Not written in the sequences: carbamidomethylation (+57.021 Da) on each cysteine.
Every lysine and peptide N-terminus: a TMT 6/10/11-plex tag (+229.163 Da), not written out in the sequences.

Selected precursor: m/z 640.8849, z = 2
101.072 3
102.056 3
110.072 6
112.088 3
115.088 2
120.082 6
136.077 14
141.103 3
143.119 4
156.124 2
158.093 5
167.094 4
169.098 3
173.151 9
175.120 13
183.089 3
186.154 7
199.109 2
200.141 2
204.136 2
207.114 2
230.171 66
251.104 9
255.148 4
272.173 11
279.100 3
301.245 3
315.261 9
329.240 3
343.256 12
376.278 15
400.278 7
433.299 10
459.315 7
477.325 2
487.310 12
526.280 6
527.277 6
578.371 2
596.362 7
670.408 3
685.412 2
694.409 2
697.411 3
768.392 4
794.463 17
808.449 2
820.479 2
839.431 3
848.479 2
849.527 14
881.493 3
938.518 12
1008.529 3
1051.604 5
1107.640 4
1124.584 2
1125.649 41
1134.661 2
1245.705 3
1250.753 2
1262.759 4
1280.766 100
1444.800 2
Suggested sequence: LGSPTYGK
P(correct): 0.99
Modified residues: only the fixed ones | Formula: C53[13C]8H99N11[15N]2O16 | Calculated mass: 1279.7542 Da | Mass error: +0.8 ppm | Cleavages seen: 7 of 7 | Residues whose order the peaks leave open: none
Fragment assignments:
101.072 3 ?
102.056 3 ?
110.072 6 ?
112.088 3 ?
115.088 2 ?
120.082 6 ?
136.077 14 Y immonium
141.103 3 ?
143.119 4 ?
156.124 2 ?
158.093 5 ?
167.094 4 ?
169.098 3 ?
173.151 9 ?
175.120 13 ?
183.089 3 ?
186.154 7 ?
199.109 2 ?
200.141 2 ?
204.136 2 ?
207.114 2 ?
230.171 66 cleaved tag
251.104 9 ?
255.148 4 ?
272.173 11 ?
279.100 3 ?
301.245 3 ?
315.261 9 a1
329.240 3 ?
343.256 12 b1
376.278 15 y1
400.278 7 b2
433.299 10 y2
459.315 7 a3
477.325 2 ?
487.310 12 b3
526.280 6 ?
527.277 6 ?
578.371 2 ?
596.362 7 y3
670.408 3 ?
685.412 2 b5
694.409 2 ?
697.411 3 y4
768.392 4 ?
794.463 17 y5
808.449 2 ?
820.479 2 a6
839.431 3 ?
848.479 2 b6
849.527 14 ?
881.493 3 y6
938.518 12 y7
1008.529 3 ?
1051.604 5 ?
1107.640 4 ?
1124.584 2 ?
1125.649 41 ?
1134.661 2 ?
1245.705 3 ?
1250.753 2 ?
1262.759 4 ?
1280.766 100 parent
1444.800 2 ?

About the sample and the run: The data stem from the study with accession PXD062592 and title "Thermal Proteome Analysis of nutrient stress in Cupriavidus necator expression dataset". The sample was obtained from Cupriavidus necator H16. Experimental condition: strain: H16; material: cells. The digesting enzyme was trypsin. For these measurements the instrument was Q Exactive. Fragments with a clear isotope pattern were recalculated as singly charged ions.